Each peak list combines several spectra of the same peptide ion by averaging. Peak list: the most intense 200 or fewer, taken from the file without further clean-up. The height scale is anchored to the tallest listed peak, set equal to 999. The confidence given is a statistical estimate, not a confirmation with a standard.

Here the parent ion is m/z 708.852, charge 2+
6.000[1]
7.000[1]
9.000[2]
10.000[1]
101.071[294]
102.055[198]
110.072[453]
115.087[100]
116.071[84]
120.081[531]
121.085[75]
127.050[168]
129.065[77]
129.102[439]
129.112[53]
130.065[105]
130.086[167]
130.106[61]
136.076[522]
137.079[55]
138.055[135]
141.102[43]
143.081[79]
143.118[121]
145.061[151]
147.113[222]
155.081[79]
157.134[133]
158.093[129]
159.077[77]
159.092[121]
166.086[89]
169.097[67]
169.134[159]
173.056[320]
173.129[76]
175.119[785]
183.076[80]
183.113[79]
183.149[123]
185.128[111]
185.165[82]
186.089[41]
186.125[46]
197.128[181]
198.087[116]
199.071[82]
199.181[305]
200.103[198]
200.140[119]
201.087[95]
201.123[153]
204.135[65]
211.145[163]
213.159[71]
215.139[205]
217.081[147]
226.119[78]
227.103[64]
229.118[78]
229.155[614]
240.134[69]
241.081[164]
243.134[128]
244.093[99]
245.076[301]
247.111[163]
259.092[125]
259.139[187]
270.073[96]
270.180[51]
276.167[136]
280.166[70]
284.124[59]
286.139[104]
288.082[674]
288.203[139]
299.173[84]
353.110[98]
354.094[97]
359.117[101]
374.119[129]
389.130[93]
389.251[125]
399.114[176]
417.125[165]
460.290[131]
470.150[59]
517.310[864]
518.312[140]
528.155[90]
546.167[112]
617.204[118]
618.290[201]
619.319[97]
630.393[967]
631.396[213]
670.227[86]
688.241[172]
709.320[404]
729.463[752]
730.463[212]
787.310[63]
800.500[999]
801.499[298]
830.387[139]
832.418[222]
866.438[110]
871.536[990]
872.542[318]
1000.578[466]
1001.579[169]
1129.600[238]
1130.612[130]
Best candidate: N(deam)GDEEAAVLGAITR (prob. 0.99)
Monoisotopic mass: 1415.6892 Da; Backbone bonds with an ion: 12 of 13; Residues whose order the peaks leave open: N1-G2
Fragment ions: 101.07 [int GA-CO], 102.06 [immonium E], 115.09 [int AA-CO], 129.07 [int GA], 129.11 [immonium R], 143.08 [int AA], 145.06 [a2], 157.13 [int AI-CO], 158.09 [y1-NH3], 173.06 [b2], 175.12 [y1], 183.08 [int EA-H2O], 185.13 [int AI], 185.17 [int VL-CO], 197.13 [int IT-H2O], 201.09 [int EA], 213.16 [int VL], 215.14 [int IT], 217.08 [int DE-CO], 241.08 [int EE-H2O], 245.08 [int DE], 259.09 [int EE], 259.14 [y2-NH3], 270.07 [b3-H2O], 270.18 [int VLG], 276.17 [y2], 288.08 [b3], 374.12 [int DEE], 389.13 [a4], 389.25 [y3], 399.11 [b4-H2O], 417.13 [b4], 460.29 [y4], 517.31 [y5], 518.31 [y5 M+1], 528.16 [b5-H2O], 546.17 [b5], 617.20 [b6], 630.39 [y6], 631.40 [y6 M+1], 670.23 [b7-H2O], 688.24 [b7], 729.46 [y7], 730.46 [y7 M+1], 787.31 [b8], 800.50 [y8], 801.50 [y8 M+1], 871.54 [y9], 872.54 [y9 M+1], 1000.58 [y10], 1001.58 [y10 M+1]

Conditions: Source species: Escherichia coli. The technique used to fragment the peptides was HCD.